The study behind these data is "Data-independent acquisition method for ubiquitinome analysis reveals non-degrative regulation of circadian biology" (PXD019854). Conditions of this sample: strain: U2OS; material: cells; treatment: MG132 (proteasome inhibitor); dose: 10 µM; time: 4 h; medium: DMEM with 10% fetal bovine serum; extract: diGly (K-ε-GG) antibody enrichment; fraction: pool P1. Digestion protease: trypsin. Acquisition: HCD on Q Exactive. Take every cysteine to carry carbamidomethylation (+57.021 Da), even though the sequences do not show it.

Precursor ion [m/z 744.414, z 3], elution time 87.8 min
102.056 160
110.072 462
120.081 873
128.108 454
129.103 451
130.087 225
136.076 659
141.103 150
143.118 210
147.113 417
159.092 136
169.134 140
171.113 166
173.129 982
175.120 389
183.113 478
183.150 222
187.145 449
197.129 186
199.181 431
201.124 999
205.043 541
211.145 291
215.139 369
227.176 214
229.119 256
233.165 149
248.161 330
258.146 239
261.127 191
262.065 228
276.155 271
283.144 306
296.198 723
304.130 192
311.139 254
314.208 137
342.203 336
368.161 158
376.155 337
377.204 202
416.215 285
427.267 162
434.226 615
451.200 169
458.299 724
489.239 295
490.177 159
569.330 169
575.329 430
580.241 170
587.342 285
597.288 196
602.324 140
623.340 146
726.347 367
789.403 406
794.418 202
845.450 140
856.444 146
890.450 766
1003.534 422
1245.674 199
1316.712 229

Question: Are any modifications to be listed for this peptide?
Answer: Reportable modification: yes; oxidation on M7 and a diglycine remnant of ubiquitin on K10.

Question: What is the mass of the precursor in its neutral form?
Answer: By the relation M = (m/z − 1.00728) × 3, M is 2230.220 Da.

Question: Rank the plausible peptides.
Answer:
1) VTLLDLM[Oxidation]IAK[GG]ITSDEPLTK: 0.99

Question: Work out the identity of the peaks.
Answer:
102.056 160 E immonium
110.072 462 ?
120.081 873 ?
128.108 454 ?
129.103 451 y1-H2O
130.087 225 y1-NH3
136.076 659 ?
141.103 150 ?
143.118 210 ?
147.113 417 y1
159.092 136 ?
169.134 140 ?
171.113 166 ?
173.129 982 a2
175.120 389 ?
183.113 478 b2-H2O
183.150 222 ?
187.145 449 ?
197.129 186 ?
199.181 431 ?
201.124 999 b2
205.043 541 ?
211.145 291 ?
215.139 369 ?
227.176 214 ?
229.119 256 ?
233.165 149 ?
248.161 330 y2
258.146 239 ?
261.127 191 ?
262.065 228 ?
276.155 271 ?
283.144 306 ?
296.198 723 b3-H2O
304.130 192 ?
311.139 254 ?
314.208 137 b3
342.203 336 LLD internal
368.161 158 ?
376.155 337 DLM[Oxidation] internal
377.204 202 ?
416.215 285 ?
427.267 162 IAK[GG] internal
434.226 615 ?
451.200 169 ?
458.299 724 y4
489.239 295 LDLM[Oxidation] internal
490.177 159 ?
569.330 169 y5-H2O
575.329 430 ?
580.241 170 ?
587.342 285 y5
597.288 196 ?
602.324 140 ?
623.340 146 y10²⁺
726.347 367 ?
789.403 406 y7
794.418 202 ?
845.450 140 ?
856.444 146 ?
890.450 766 y8
1003.534 422 y9
1245.674 199 y10
1316.712 229 y11

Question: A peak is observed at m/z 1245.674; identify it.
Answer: The ion observed at m/z 1245.674 is y10. It represents the last 10 residues (KITSDEPLTK), charge 1+.

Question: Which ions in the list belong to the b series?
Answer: b2 and b3.

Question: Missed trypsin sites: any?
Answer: No missed sites.